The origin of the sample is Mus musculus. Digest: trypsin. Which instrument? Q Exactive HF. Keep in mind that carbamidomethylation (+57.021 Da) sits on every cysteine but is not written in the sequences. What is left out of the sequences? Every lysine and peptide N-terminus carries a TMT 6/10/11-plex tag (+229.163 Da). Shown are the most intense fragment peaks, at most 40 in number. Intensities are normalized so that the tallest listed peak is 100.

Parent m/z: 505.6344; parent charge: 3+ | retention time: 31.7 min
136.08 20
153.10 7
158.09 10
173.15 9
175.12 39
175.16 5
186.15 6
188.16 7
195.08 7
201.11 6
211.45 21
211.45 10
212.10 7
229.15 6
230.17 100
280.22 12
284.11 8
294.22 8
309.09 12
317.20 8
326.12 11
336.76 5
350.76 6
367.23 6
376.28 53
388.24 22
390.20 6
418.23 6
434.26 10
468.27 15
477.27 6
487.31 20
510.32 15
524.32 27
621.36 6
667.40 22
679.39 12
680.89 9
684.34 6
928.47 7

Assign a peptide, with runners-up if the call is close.
KLMSEHGVR (0.99)

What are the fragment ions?
y1 (175.12), y4 (468.27), y6 (684.34), y8 (928.47), b1++ (294.22), b2++ (350.76), b5++ (524.32), b7++ (621.36), y1-NH3 (158.09), whole tag (230.17)